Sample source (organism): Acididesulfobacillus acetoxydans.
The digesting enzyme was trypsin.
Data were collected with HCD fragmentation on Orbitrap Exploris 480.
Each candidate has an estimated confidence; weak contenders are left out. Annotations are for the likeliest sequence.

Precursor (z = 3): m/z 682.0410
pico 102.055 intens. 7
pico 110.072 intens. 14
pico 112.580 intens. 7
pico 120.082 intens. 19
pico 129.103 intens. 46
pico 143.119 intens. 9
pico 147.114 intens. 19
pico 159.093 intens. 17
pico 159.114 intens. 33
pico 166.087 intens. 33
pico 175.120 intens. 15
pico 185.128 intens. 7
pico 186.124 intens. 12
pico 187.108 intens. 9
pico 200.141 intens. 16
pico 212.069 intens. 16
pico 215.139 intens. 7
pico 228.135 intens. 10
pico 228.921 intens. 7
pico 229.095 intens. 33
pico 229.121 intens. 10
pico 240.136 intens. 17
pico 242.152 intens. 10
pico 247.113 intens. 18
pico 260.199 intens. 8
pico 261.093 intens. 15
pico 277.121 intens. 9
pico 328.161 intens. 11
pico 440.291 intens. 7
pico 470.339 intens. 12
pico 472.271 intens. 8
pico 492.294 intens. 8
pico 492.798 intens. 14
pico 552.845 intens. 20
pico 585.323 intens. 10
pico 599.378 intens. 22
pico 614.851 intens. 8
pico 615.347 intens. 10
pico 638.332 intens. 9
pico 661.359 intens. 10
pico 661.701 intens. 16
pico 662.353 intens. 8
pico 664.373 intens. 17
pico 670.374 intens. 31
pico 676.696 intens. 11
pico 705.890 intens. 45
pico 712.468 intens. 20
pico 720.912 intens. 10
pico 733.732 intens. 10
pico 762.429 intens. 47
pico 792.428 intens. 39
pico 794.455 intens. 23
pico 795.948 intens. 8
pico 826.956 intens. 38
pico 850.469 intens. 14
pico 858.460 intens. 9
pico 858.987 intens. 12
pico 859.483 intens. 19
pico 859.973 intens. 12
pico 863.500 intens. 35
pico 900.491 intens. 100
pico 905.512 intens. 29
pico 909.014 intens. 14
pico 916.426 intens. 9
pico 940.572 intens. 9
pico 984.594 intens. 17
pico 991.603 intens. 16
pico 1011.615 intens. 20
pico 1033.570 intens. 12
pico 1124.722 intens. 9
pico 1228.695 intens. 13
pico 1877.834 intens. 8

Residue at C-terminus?
K (lysine).

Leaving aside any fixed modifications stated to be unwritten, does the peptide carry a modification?
Modifications to report: none.

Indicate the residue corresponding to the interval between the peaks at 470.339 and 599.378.
With a residue mass of 129.043, glutamate (E) matches the gap of 129.039.

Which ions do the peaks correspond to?
102.055 [imm(E)], 120.082 [imm(F)], 129.103 [y1-H2O], 147.114 [y1], 212.069 [b2-NH3], 229.095 [b2], 260.199 [y2], 328.161 [b3], 440.291 [y8-H2O++], 470.339 [y4], 599.378 [y5], 614.851 [y11++], 664.373 [y12++], 720.912 [y13++], 794.455 [y14++], 850.469 [y15-NH3++], 858.987 [y15++], 859.483 [y15++ M+1], 1228.695 [y11]

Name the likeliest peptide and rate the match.
#1 NNVEFLVSDEAKVEPLIK | high, 99%

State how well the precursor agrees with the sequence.
Taking 682.0369 as the calculated m/z, the error equals +6.0 ppm.

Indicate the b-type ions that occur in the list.
b2 and b3.

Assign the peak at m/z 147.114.
For m/z 147.114, the assignment is y1: the last residue (K), charge 1+.